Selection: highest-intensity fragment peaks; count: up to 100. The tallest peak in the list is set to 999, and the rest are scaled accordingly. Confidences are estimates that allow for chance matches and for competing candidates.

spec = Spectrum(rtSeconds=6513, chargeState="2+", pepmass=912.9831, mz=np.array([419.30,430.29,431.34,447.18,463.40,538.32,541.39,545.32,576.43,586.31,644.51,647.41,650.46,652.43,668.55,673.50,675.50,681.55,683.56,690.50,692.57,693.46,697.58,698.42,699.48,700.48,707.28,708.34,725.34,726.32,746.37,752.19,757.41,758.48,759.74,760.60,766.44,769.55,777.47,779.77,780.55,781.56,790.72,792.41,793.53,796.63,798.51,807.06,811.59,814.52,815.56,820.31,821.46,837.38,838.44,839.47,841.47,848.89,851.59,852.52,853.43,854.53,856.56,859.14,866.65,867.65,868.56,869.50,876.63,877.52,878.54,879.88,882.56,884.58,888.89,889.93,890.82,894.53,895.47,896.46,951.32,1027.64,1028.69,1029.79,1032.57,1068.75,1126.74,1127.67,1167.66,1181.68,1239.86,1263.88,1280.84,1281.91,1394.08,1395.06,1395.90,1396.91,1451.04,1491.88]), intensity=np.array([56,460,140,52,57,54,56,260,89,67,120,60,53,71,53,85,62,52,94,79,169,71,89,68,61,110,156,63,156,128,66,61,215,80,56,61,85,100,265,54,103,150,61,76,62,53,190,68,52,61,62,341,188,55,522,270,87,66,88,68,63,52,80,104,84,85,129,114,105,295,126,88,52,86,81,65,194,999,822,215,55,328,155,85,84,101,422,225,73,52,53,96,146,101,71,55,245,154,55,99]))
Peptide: LC(pam)SGPGIVGNVLVDPSAR 75%
Assignments:
430.29 → y4
545.32 → y5
644.51 → y6
757.41 → y7
856.56 → y8
1027.64 → y10
1126.74 → y11
1239.86 → y12
697.58 → y14 2+
769.55 → y16 2+
586.31 → b6
798.51 → b8
1068.75 → b11
1181.68 → b12
1280.84 → b13
1395.90 → b14
681.55 → b7-H2O
780.55 → b8-H2O
431.34 → y4 iso1
758.48 → y7 iso1
1028.69 → y10 iso1
1127.67 → y11 iso1
1281.91 → b13 iso1
1396.91 → b14 iso1

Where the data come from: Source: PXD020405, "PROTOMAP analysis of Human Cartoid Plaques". The sample derives from Homo sapiens. Sample conditions: material: carotid atherosclerotic plaque tissue; clinical group: carotid atherosclerosis; method: SDS-PAGE in-gel tryptic digest, label-free LC-MS/MS; fraction: gel band 14. Protein digestion was performed with trypsin. Peptides were fragmented with CID. Low-resolution MS/MS; allow 0.5 m/z on fragment masses.